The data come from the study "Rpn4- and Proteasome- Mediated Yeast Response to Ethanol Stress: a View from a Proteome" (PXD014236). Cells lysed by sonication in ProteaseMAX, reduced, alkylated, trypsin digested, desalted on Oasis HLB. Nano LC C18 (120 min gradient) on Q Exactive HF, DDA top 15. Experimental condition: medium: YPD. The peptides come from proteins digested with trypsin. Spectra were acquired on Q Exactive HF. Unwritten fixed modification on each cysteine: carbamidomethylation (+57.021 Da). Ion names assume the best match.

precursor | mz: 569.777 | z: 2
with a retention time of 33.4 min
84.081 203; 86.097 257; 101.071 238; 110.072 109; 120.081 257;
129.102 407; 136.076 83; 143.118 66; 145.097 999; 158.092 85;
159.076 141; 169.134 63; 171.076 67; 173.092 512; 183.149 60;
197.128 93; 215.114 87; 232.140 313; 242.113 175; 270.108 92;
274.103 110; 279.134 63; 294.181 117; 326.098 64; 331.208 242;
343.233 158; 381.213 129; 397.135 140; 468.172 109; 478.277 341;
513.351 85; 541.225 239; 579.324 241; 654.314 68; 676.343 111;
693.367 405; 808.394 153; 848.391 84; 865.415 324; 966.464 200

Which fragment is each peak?
232.140,y2 +GR
331.208,y3 +V
478.277,y4 +F
579.324,y5 +T
693.367,y6 +N
808.394,y7 +D
865.415,y8 +G
966.464,y9 +T
173.092,b2 +TA
158.092,y1-NH3
215.114,y2-NH3
676.343,y6-NH3
848.391,y8-NH3
145.097,a2
159.076,internal TG
274.103,internal TGD
120.081,imm. F

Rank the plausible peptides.
TATGDNTFVGR (0.99)

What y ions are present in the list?
y2, y3, y4, y5, y6, y7, y8 and y9.

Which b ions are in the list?
b2.

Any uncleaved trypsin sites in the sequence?
Zero.

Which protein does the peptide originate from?
Plasma membrane ATPase 1 (PMA1, P05030), residues 261 to 271; it is shared, with other genes numbering 1.